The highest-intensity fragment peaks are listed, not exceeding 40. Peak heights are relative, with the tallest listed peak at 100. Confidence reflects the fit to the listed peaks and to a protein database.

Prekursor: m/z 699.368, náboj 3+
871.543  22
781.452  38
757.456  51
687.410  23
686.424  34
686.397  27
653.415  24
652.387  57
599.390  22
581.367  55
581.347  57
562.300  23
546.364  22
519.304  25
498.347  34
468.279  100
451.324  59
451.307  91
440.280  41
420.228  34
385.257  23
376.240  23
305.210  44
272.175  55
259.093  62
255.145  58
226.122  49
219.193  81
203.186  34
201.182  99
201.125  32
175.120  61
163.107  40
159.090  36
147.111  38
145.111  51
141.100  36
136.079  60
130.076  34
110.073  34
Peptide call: [+304.2054]-YIAEESNDLASTLLPR
Confidence in the match: near certain, 99%
Calculated monoisotopic mass: 2095.1104 Da; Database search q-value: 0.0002; Measured neutral mass: 2095.082 Da
Fragment assignments:
468.279: b1
175.120: y1
136.079: immonium Y
255.145: y2-NH3
652.387: b3
272.175: y2
581.367: b2
757.456: y7
440.280: a1
781.452: b4
686.424: y6
498.347: y4
385.257: y3
599.390: y5

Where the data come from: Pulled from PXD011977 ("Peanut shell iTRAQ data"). Sample from Arachis hypogaea. Conditions of this sample: run type: fraction series; material: shell; extract: high-pH reversed-phase peptide fraction; itraq channels: mixed treatment conditions. The proteins had been digested by trypsin. Measured on TripleTOF 5600.